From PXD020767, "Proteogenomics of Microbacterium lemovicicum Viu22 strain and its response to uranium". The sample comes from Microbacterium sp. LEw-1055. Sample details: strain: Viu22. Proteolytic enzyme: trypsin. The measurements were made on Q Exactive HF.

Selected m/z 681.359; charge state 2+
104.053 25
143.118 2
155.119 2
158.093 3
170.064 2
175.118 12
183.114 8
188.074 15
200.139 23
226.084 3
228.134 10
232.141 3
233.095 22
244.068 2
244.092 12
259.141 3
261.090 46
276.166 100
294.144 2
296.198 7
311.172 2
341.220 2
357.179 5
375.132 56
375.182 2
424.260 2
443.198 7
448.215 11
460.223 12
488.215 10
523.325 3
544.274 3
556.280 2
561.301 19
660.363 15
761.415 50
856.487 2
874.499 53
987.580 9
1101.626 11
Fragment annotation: 276.166 y2 | 375.132 b3 | 874.499 y8 | 761.415 y7 | 261.090 b2 | 104.053 imm M | 200.139 internal-NI-CO | 233.095 a2 | 561.301 y5 | 660.363 y6 | 460.223 a4 | 244.092 internal-EN | 175.118 y1 | 1101.626 y10 | 448.215 y4 | 488.215 b4 | 228.134 internal-NI | 987.580 y9 | 357.179 internal-ENI | 226.084 internal-EN-H2O | 544.274 y5-NH3 | 259.141 y2-NH3 | 158.093 y1-NH3 | 341.220 internal-NIL | 856.487 y8-H2O
Best match: MENILTVIGDTR, secure
PTMs: none | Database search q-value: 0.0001